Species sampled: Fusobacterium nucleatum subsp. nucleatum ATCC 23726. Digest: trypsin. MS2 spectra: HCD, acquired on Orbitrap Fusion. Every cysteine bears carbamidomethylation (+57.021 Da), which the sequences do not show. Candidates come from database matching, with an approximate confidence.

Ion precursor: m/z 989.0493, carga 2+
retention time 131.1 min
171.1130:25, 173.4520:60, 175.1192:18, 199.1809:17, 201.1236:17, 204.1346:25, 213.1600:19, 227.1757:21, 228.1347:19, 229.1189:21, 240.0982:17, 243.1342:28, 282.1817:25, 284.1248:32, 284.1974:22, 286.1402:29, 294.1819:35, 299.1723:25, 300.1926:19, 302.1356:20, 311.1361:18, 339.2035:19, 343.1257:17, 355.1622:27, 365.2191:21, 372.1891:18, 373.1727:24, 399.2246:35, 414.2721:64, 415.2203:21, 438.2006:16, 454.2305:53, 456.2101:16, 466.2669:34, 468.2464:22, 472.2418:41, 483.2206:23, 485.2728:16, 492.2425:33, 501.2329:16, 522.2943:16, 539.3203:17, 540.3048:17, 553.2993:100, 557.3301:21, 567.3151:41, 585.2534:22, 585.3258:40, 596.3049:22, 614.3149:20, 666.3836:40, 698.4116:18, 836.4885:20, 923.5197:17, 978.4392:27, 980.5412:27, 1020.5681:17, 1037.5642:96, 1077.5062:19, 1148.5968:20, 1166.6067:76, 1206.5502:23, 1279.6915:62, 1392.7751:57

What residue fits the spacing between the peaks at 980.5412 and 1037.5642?
With a residue mass of 57.0215, glycine (G) matches the gap of 57.0230.

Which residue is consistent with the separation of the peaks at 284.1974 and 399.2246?
The distance between the peaks is 115.0272, which fits the residue mass of aspartate (D), 115.0269.

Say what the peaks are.
b2 = 171.1130, internal LL-CO = 199.1809, internal IS = 201.1236, internal VL = 213.1600, internal LL = 227.1757, internal ID = 229.1189, internal LE = 243.1342, internal SVL-H2O = 282.1817, internal DSV-H2O = 284.1248, b3 = 284.1974, internal GID = 286.1402, y2 = 294.1819, internal SVL = 300.1926, internal DSV = 302.1356, y3 = 365.2191, internal GIDS = 373.1727, b4 = 399.2246, internal IDSV = 415.2203, y4 = 466.2669, b5-H2O = 468.2464, y5 = 553.2993, a6 = 557.3301, b6-H2O = 567.3151, b6 = 585.3258, y6 = 666.3836, b7 = 698.4116, y8 = 836.4885, y9 = 923.5197, y10 = 980.5412, y11 = 1037.5642, y12-H2O = 1148.5968, y12 = 1166.6067, y13 = 1279.6915, y14 = 1392.7751

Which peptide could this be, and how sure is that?
LGIDSVLLEGGSGLISTAFK, 99%